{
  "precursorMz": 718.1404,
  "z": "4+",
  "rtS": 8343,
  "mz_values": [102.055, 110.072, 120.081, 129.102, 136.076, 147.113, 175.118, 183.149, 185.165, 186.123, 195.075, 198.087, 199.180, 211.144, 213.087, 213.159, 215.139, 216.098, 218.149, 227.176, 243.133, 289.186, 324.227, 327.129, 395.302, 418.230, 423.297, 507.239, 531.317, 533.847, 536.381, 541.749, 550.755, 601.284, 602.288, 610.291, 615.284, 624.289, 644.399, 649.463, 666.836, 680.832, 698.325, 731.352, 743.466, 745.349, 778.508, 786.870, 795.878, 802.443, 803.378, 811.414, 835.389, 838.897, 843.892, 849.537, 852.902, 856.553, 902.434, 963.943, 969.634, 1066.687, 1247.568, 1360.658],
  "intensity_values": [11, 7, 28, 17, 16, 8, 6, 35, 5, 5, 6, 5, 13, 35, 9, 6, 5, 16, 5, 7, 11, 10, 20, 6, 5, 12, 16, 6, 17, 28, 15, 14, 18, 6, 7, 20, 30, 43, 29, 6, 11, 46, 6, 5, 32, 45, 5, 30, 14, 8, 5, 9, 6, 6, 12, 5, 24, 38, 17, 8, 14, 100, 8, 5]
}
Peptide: KAVM[+15.9949]DHISDSFLETNVPLLVLIEAAK (near certain, 99%)
PTMs: oxidation on M4; Molecular formula: C129H213N31O40S; Monoisotopic mass: 2868.5307 Da; Mass error: +0.6 ppm; Explained intensity: 86%; Protein: Catenin alpha-2 (Ctnna2, Q61301); Residues: 382-407; Taxon: Mus musculus
Peak identities:
y10	1066.687
b12^2+	680.832
b13^2+	745.349
b11^2+	624.289
y8	856.553
internal-PL-28	183.149
internal-PL	211.144
y7	743.466
b14-18^2+	786.870
b11-18^2+	615.284
y6	644.399
y10^2+	533.847
immonium F	120.081
b15^2+	852.902
internal-PLL	324.227
b10^2+	550.755
y1-18	129.102
b16^2+	902.434
y5	531.317
internal-TN	216.098
internal-VPLL	423.297
internal-PLLVL	536.381
b14^2+	795.878
y9	969.634
b10-18^2+	541.749
internal-LL-28	199.180
b15-18^2+	843.892
y4	418.230
immonium E	102.055
internal-LE	243.133
y3	289.186
b7	811.414
b11	1247.568
y1	147.113
immonium H	110.072
internal-LL	227.176
internal-PLLVLI	649.463
b9^2+	507.239
internal-LV	213.159
b6	698.325
y2	218.149
internal-LE-28	215.139
b12	1360.658
internal-LV-28	185.165
internal-TN-18	198.087

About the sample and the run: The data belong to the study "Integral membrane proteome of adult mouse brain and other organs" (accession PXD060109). The sample was sourced from Mus musculus. Experimental condition: genotype: wild type; material: forebrain; extract: integral membrane fraction (carbonate-extracted); time: adult. Cleaved with trypsin.